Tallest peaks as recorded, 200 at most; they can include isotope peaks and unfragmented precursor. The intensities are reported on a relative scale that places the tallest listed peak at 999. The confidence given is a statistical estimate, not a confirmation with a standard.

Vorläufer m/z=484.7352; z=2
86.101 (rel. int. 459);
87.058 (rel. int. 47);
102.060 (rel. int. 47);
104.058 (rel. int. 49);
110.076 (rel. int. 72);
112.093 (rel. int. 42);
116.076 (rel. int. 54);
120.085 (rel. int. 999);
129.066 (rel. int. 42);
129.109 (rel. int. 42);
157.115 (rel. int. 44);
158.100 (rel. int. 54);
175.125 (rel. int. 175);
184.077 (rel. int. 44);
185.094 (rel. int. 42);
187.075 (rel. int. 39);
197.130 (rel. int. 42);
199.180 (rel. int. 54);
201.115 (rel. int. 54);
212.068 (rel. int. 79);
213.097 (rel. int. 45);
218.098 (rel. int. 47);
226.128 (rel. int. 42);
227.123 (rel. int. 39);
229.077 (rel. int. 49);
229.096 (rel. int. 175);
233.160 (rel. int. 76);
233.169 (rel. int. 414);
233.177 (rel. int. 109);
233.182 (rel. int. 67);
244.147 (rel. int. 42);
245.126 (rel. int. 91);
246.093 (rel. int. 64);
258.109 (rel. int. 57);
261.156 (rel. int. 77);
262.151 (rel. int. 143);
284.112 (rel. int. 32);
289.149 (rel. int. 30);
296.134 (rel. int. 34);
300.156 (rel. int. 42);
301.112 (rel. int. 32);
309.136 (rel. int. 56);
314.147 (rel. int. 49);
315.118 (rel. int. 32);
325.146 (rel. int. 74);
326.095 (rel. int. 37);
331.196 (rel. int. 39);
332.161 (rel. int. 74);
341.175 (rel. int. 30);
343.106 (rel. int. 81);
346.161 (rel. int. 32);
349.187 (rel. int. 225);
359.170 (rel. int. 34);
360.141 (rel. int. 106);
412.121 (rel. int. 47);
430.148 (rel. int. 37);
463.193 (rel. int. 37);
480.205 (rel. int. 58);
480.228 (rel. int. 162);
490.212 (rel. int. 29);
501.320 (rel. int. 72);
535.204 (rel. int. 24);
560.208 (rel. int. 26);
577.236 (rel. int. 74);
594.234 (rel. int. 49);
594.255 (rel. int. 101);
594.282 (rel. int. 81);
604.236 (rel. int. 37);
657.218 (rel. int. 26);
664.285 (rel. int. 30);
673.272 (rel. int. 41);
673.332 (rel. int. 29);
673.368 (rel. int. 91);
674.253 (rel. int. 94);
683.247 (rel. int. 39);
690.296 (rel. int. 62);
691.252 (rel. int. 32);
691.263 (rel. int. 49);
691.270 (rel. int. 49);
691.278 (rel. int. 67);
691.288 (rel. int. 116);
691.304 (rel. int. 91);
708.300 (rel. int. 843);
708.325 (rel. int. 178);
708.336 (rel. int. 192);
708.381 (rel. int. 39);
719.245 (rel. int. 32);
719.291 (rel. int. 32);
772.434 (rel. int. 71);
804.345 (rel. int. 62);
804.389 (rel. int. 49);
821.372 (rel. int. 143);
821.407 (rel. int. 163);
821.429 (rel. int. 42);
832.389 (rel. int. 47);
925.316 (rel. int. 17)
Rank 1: FLNNMSSR 99%
Modified residues: none | Monoisotopic mass: 967.4546 Da | Backbone bonds with an ion: 6 of 7 | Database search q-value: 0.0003 | Precursor neutral mass: 967.456 Da
Peak labels: 262.151 y2, 349.187 y3, 480.228 y4, 594.255 y5, 708.300 y6, 821.407 y7, 261.156 b2, 245.126 y2-17, 332.161 y3-17, 463.193 y4-17, 577.236 y5-17, 691.288 y6-17, 690.296 b6-17, 233.169 a2

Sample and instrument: Recorded for this sample: organism: Helicobacter pylori. Proteolysis: trypsin.